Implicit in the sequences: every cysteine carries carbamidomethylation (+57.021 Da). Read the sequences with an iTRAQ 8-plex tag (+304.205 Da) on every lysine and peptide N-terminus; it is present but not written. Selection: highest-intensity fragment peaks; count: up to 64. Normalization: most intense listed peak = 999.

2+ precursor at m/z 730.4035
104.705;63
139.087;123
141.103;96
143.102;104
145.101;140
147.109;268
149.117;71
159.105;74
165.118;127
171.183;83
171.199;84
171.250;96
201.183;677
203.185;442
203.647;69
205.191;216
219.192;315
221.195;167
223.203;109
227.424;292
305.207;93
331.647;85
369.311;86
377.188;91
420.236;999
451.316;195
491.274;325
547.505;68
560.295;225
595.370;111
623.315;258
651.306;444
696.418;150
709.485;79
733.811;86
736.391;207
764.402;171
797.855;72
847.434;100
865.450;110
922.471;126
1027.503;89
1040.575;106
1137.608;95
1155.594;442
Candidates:
  DACLTGSK - 99%
Modifications: only the fixed ones; Precursor mass error: -2.6 ppm; Matched intensity: 39%; Bonds covered: 7 of 7; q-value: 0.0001; Residues the ladder does not order: none
What each peak is: 420.236 is b1; 451.316 is y1; 491.274 is b2; 595.370 is y3; 623.315 is a3; 651.306 is b3; 696.418 is y4; 736.391 is a4; 764.402 is b4; 847.434 is b5-H2O; 865.450 is b5; 922.471 is b6; 1040.575 is y7

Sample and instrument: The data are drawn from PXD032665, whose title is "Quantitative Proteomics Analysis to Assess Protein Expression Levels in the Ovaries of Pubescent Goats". Sampled organism(s): Capra hircus. Conditions of this sample: strain: Anhui white goat; material: ovary; itraq mix: prepubertal and pubertal ovaries. Protease used: trypsin. These spectra were measured on Q Exactive HF.